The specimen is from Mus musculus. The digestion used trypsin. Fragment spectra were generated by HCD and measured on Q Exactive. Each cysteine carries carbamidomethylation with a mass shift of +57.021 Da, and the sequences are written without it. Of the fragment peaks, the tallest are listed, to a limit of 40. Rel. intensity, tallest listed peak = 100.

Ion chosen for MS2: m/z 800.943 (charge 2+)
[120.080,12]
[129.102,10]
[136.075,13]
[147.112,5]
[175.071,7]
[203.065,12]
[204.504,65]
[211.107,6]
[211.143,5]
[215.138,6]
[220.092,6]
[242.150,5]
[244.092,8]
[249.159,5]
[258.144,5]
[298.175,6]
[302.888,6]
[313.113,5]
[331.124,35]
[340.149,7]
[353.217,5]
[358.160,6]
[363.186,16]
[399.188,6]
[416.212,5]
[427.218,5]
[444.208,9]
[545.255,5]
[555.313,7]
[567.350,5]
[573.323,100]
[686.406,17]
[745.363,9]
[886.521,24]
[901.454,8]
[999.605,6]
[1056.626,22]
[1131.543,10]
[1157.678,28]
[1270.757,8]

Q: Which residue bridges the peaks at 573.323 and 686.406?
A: The difference is 113.083, which corresponds to leucine or isoleucine (L/I), residue mass 113.084.

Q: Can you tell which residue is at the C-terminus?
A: That is lysine (K).

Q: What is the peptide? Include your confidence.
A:
- SDQLTGLSLLPLSEK, probability 99%

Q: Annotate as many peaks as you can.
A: y(1)-H2O+ = 129.102 | y(1)+ = 147.112 | a(2)+ = 175.071 | b(2)+ = 203.065 | internal-LP = 211.143 | internal-LT = 215.138 | internal-QL = 242.150 | internal-DQ = 244.092 | y(2)-H2O+ = 258.144 | internal-PLS = 298.175 | b(3)-H2O+ = 313.113 | b(3)+ = 331.124 | y(3)+ = 363.186 | a(4)+ = 416.212 | internal-PLSE = 427.218 | b(4)+ = 444.208 | b(5)+ = 545.255 | y(5)-H2O+ = 555.313 | y(5)+ = 573.323 | y(6)+ = 686.406 | y(8)+ = 886.521 | y(9)+ = 999.605 | y(10)+ = 1056.626 | y(11)+ = 1157.678 | y(12)+ = 1270.757